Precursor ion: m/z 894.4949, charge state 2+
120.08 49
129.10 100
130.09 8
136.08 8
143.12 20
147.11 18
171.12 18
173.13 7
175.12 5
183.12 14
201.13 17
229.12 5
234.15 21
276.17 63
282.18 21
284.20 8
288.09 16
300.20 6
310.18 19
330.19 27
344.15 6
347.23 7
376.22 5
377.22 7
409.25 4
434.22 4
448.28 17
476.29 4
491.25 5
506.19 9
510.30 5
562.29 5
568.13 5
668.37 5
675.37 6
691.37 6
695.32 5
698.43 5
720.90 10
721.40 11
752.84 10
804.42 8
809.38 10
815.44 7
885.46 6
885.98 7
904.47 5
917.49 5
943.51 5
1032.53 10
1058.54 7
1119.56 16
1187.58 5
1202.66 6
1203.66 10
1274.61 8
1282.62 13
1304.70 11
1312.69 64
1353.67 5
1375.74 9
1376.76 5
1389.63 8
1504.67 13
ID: VTFKPDATIFSATVYK 0.99
Molecular formula: C85H130N18O24; Theoretical neutral mass: 1786.9505 Da; Explained intensity: 47%; Bond coverage: 9 of 15; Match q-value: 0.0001; Protein match: DNA topoisomerase 4 subunit B (parE, A0A9Q3XSV7); Measured neutral mass: 1786.975 Da; Order taken from the database: V1-T2, P5-I9, S11-A12
Peak assignments:
120.08 49 imm. F
129.10 100 y1-H2O
130.09 8 y1-NH3
136.08 8 imm. Y
143.12 20 ?
147.11 18 y1
171.12 18 ?
173.13 7 a2
175.12 5 ?
183.12 14 b2-H2O
201.13 17 b2
229.12 5 ?
234.15 21 ?
276.17 63 ?
282.18 21 ?
284.20 8 ?
288.09 16 ?
300.20 6 ?
310.18 19 y2
330.19 27 b3-H2O
344.15 6 ?
347.23 7 ?
376.22 5 ?
377.22 7 int. TFK
409.25 4 y3
434.22 4 ?
448.28 17 ?
476.29 4 b4
491.25 5 ?
506.19 9 ?
510.30 5 y4
562.29 5 ?
568.13 5 ?
668.37 5 y6
675.37 6 ?
691.37 6 ?
695.32 5 ?
698.43 5 ?
720.90 10 y13++
721.40 11 y13++ iso1
752.84 10 ?
804.42 8 ?
809.38 10 ?
815.44 7 y7
885.46 6 ?
885.98 7 precursor-NH3++
904.47 5 ?
917.49 5 ?
943.51 5 ?
1032.53 10 ?
1058.54 7 ?
1119.56 16 ?
1187.58 5 ?
1202.66 6 ?
1203.66 10 ?
1274.61 8 ?
1282.62 13 ?
1304.70 11 ?
1312.69 64 y12
1353.67 5 ?
1375.74 9 ?
1376.76 5 ?
1389.63 8 ?
1504.67 13 ?
Likely co-fragmented peptide: VTVIATGLQNVTVDSAAK, charge 2, m/z 894.01; its peaks: b3 300.20, y4 376.22, y5 491.25, y7 691.37, y12 1202.66

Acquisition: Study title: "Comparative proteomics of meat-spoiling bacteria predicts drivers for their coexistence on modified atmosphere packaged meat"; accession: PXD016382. Sample details: material: bacterial cells; medium: meat simulation medium; time: exponential growth phase. Digestion protease: trypsin. Run on Q Exactive HF-X, fragmented with HCD.